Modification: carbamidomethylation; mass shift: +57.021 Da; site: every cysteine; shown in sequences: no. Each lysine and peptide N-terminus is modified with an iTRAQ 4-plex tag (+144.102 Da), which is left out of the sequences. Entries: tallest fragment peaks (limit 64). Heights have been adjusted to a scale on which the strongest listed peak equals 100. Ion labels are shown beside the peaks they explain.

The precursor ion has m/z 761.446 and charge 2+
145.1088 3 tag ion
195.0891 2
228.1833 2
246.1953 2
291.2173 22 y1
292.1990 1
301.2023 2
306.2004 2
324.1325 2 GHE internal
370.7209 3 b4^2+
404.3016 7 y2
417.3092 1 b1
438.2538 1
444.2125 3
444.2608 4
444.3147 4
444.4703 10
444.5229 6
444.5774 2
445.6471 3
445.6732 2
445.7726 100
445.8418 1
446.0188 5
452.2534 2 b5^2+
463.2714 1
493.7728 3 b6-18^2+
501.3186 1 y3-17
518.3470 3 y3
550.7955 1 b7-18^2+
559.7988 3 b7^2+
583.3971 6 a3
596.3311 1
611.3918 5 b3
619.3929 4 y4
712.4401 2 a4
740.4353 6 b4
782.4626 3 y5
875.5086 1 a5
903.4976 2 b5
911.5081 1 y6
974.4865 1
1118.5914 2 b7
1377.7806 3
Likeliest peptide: KGHEYTNIK, 99%
Molecular formula: C60[13C]9H112N17[15N]3O18 | Calculated monoisotopic mass: 1520.8676 Da | Intensity explained: 35% | Bond coverage: 7 of 8 | Species: Homo sapiens | Neutral mass: 1520.877 Da

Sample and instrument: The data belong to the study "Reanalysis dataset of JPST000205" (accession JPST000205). Sampled organism(s): Homo sapiens. Experimental condition: strain: HCT116; material: cells; health: colorectal cancer; itraq mix: metastatic clone (116, 117) vs non-metastatic parent clone (114, 115). Digestion: trypsin. Mass spectrometer: LTQ Orbitrap Velos.